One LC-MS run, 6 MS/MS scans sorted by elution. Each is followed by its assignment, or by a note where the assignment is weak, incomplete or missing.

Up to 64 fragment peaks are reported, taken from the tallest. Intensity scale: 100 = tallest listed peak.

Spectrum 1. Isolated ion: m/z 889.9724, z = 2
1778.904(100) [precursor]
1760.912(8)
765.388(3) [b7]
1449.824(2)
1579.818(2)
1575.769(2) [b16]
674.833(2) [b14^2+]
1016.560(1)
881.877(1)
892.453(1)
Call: EAEKLGHGVNNAAGQVGK (60%)

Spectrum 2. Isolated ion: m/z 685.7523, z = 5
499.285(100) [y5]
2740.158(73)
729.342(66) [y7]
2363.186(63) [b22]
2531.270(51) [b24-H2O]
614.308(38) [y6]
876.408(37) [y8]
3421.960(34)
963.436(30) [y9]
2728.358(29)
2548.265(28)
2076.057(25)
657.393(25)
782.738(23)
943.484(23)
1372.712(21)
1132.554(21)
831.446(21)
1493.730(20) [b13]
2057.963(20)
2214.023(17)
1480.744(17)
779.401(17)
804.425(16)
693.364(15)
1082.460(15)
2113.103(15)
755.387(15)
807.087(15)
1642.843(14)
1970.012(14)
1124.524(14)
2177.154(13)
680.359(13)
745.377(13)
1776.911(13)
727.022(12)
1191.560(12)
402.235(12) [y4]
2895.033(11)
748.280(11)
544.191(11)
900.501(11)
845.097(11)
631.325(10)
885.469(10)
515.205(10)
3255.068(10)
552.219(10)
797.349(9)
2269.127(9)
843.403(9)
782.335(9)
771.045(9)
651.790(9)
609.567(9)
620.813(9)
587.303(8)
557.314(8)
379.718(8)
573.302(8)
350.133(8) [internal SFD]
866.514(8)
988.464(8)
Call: TGKPM(ox)INLYTDKDTGKPKGEATVSFDDPPSAK (90%)
Mass error: +11.2 ppm | Cleavages seen: 8 of 31 | Organism: Homo sapiens

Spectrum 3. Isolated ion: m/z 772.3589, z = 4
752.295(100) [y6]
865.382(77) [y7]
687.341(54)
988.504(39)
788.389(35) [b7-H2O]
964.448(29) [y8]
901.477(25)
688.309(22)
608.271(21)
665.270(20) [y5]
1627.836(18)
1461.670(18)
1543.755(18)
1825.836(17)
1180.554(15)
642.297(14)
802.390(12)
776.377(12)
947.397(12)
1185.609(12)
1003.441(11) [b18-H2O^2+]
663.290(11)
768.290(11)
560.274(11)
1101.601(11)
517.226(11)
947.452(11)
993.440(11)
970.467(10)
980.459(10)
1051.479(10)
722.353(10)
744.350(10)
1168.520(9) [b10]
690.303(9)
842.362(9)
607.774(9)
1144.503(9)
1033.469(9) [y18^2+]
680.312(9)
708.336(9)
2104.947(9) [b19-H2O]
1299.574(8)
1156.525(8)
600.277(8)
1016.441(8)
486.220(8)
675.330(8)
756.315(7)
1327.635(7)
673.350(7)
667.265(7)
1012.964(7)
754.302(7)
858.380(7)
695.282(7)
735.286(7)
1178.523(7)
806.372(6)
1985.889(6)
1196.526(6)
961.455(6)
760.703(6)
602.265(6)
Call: TLYDAELSQM(ox)QSHISDTSVVLSM(ox)DNNR (60%)
Apparently also in the isolation window: QSNNKYAASSYLSLTPEQWK (3+, m/z 772.38): y5 at 687.341; y7 at 901.477; y8 at 988.504; b10 at 1051.479; y9 at 1101.601; b12 at 1327.635

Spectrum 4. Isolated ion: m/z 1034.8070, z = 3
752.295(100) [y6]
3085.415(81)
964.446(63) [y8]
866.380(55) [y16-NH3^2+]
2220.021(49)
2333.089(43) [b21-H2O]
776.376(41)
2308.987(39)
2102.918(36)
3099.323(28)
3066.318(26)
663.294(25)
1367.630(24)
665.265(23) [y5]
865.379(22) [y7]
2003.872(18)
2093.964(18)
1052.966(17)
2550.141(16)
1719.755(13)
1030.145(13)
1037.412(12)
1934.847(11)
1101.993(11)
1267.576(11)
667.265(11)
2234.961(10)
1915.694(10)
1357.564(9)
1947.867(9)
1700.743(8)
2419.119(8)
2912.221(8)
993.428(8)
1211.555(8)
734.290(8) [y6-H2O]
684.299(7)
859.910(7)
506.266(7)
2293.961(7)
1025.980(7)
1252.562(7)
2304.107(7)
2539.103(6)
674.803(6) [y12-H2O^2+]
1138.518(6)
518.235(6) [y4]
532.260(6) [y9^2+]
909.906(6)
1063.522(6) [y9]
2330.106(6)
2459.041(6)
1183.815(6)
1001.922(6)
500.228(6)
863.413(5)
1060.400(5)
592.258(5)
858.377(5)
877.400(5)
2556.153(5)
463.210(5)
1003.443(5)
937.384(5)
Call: TLYEMELSQMQSHASDTSVVLSM(ox)DNNR (60%)

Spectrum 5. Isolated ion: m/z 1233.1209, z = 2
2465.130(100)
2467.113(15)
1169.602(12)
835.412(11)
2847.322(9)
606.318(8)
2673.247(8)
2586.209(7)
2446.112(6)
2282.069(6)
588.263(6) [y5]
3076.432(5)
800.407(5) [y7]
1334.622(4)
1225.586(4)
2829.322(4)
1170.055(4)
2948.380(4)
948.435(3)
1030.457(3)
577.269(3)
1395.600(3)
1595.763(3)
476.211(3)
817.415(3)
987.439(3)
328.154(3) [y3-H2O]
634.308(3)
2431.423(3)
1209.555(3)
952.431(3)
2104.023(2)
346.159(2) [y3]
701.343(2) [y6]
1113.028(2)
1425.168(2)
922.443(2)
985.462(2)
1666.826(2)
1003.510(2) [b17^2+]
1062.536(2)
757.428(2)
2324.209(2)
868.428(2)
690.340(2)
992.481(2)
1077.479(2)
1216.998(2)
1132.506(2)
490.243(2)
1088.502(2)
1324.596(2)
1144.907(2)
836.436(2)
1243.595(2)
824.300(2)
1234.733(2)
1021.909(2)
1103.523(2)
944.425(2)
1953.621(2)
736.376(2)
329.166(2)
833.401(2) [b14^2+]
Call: NEIM(ox)VAPDKDYFLIVIQNPTE (90%)
Mass error: +3.1 ppm | Cleavages seen: 5 of 20 | Organism: Homo sapiens

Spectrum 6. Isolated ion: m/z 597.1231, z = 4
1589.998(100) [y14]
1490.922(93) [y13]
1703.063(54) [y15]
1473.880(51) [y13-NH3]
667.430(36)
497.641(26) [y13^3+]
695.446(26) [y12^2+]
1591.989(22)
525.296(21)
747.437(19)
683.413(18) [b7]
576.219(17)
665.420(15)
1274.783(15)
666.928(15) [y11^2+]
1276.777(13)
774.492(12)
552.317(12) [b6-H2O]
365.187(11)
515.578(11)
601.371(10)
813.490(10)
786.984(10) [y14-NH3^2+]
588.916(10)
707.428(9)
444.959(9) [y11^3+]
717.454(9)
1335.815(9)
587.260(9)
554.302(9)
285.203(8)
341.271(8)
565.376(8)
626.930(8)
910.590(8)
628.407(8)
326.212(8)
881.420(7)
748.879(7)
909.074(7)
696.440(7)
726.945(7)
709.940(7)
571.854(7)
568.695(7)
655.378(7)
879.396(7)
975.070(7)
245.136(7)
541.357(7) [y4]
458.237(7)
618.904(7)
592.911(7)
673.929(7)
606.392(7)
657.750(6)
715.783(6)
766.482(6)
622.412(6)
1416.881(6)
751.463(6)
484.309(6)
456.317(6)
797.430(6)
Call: QLASGLLLVTGPLVLNRVPLRR (90%)
Mass error: -4.6 ppm | Cleavages seen: 6 of 21 | Organism: Homo sapiens

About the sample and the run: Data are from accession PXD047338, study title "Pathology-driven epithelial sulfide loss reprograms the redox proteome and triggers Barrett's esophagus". The biological source of the sample is Homo sapiens. Recorded for this sample: material: esophageal biopsy. The sample was digested using trypsin. Acquisition was done on timsTOF Pro 2.